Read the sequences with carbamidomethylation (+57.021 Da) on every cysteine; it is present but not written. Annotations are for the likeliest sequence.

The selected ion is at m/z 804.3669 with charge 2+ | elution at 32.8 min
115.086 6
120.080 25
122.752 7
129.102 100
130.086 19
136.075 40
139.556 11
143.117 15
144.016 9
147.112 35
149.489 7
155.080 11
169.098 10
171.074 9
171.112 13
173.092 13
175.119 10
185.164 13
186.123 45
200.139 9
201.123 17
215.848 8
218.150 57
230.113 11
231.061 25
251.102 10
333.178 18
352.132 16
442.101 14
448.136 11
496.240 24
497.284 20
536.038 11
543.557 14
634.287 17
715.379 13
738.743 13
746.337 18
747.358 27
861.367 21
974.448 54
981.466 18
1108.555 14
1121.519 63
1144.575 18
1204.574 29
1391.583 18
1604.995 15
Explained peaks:
147.112: y1
218.150: y2
333.178: y3
496.240: y4
746.337: y6
861.367: y7
974.448: y8
1121.519: y9
231.061: b2
634.287: b6
747.358: b7
129.102: y1-H2O
130.086: y1-NH3
200.139: y2-H2O
201.123: y2-NH3
186.123: int(GK)
251.102: int(SY)
120.080: imm(F)
136.075: imm(Y)
Possible peptides:
#1 DDAGKFLDSYYDAK: 0.99
Modified residues: none | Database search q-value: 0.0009 | From protein: Pyruvate, phosphate dikinase (ppdK, E6MEY3) | Species: Pseudoramibacter alactolyticus | Observed mass: 1606.719 Da

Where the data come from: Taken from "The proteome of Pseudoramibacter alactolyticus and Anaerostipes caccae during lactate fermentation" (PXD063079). Species in the dataset: Anaerostipes caccae and Pseudoramibacter alactolyticus. The sample: material: cells; time: mid-exponential phase. The protease used was trypsin. Setup: Q Exactive, HCD.